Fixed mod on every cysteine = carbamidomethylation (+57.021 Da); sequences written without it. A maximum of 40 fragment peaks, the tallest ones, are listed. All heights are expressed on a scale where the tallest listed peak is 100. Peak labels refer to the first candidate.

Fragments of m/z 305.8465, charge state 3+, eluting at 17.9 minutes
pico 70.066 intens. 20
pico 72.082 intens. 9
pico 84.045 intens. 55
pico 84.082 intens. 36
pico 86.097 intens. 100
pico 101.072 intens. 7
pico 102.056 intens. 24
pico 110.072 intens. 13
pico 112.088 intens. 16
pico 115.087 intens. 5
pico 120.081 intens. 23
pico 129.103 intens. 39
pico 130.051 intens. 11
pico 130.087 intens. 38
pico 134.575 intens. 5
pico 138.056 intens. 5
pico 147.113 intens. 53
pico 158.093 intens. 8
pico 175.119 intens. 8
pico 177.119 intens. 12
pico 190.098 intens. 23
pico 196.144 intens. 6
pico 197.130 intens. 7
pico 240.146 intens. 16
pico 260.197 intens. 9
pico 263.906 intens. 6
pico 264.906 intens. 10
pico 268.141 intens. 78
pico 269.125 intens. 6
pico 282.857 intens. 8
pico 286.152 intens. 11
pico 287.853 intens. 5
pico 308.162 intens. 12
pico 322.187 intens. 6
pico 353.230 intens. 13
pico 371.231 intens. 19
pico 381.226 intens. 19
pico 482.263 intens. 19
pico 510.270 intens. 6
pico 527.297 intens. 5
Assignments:
84.045 immonium E-H2O
84.082 immonium K-NH3
86.097 immonium L/I
101.072 immonium Q
102.056 a1
112.088 immonium R-NH3
129.103 y1-H2O
130.087 y1-NH3
134.575 b2-H2O^2
147.113 y1
260.197 y2
268.141 b2-H2O
269.125 b2-NH3
286.152 b2
371.231 y3-NH3
381.226 b3-H2O
510.270 b4-H2O
527.297 internal RLEQ
Best match: ERLEQIK
Posterior probability: 95%
PTMs: none; Elemental formula: C39H70N12O13; Monoisotopic mass: 914.5185 Da; Mass error: -0.9 ppm; Explained intensity: 68%; Cleavages seen: 3 of 6; Protein: Eukaryotic translation initiation factor 3 subunit A (EIF3A, Q14152); Residues: 638-644; Observed mass: 914.518 Da

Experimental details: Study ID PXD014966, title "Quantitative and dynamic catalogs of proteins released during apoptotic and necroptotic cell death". The sample derives from Homo sapiens. Proteins were subjected to digestion with trypsin. Fragment ions were generated by HCD.